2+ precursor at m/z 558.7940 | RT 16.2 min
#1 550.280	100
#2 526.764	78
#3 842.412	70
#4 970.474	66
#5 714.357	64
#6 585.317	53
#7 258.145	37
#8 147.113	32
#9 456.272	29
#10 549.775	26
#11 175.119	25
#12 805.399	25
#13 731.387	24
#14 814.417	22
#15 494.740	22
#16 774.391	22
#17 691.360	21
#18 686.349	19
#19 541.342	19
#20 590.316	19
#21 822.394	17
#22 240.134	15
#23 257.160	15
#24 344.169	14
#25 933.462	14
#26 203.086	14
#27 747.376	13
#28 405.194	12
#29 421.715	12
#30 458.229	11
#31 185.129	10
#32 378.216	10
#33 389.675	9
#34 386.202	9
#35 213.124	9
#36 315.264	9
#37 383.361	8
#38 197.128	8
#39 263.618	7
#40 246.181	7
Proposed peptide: RLWEEQQK
Chance of being right: 95%
Competing matches: none
Modified residues: none; Matched intensity: 51%; Bonds covered: 5 of 7; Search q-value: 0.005; Precursor neutral mass: 1115.573 Da
Marked peaks: 550.28 -> parent-NH3^2+; 842.41 -> b6; 970.47 -> b7; 714.36 -> b5; 585.32 -> b4; 258.15 -> y2-NH3; 147.11 -> y1; 456.27 -> b3; 814.42 -> a6; 257.16 -> y2-H2O; 421.72 -> b6^2+; 386.20 -> y3-NH3

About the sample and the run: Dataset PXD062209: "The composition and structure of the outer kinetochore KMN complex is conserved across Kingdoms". Derived from Arabidopsis thaliana. Experimental condition: material: cell suspension culture; extract: GSrhino affinity purification, on-bead digest. Protease: trypsin. Spectrometer: Q Exactive.